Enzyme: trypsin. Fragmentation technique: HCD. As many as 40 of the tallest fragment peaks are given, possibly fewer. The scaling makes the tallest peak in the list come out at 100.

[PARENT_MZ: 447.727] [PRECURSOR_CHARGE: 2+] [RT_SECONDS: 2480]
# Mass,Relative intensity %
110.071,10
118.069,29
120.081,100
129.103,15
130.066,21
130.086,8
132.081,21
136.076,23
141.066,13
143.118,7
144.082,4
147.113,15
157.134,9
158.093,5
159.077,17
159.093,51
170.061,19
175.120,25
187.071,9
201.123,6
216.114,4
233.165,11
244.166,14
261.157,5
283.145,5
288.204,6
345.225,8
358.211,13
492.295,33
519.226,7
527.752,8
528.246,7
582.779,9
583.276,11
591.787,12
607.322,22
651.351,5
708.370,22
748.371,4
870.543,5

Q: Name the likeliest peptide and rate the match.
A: WTDFGLR
Conf.: very high, 99%

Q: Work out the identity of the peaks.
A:
- immonium F, 120.081
- y1-NH3, 158.093
- immonium W, 159.093
- y1, 175.120
- y2, 288.204
- y3, 345.225
- y4, 492.295
- y5, 607.322
- y6, 708.370

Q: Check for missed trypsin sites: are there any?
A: None were missed.

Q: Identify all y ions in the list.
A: y1, y2, y3, y4, y5 and y6.

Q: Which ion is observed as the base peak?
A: The peak at m/z 120.081 belongs to immonium F, i.e. the immonium ion of phenylalanine.